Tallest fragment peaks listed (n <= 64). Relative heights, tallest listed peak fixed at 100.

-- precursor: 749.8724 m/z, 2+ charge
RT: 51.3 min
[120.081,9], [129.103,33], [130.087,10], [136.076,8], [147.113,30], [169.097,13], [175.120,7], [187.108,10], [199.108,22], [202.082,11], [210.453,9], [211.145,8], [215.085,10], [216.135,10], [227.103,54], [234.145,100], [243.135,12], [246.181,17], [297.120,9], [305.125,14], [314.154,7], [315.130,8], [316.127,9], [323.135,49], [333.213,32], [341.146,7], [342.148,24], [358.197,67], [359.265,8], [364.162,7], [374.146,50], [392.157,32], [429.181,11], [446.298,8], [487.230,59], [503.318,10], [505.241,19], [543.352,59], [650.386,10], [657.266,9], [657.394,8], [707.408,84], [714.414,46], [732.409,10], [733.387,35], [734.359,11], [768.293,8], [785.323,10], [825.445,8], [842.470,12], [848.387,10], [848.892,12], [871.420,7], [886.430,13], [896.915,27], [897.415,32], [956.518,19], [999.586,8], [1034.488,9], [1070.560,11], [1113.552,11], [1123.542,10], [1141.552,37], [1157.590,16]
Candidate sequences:
* C(+39.99)VVSNNQGNPLVSK (leaning)
Fragment ions: 147.113 is y1; 234.145 is y2; 333.213 is y3; 446.298 is y4; 543.352 is y5; 657.394 is y6; 714.414 is y7; 842.470 is y8; 956.518 is y9; 1070.560 is y10; 1157.590 is y11; 342.148 is b3; 429.181 is b4; 657.266 is b6; 785.323 is b7; 129.103 is y1-H2O; 130.087 is y1-NH3; 216.135 is y2-H2O; 825.445 is y8-NH3; 768.293 is b7-NH3; 215.085 is a2; 314.154 is a3; 316.127 is SNN internal

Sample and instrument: The biological source of the sample is Actinia fragacea. Sample details: extract: SDT buffer protein extract, trypsin digest. Proteolysis: trypsin. The measurements used Q Exactive HF as the mass spectrometer and HCD for fragmentation.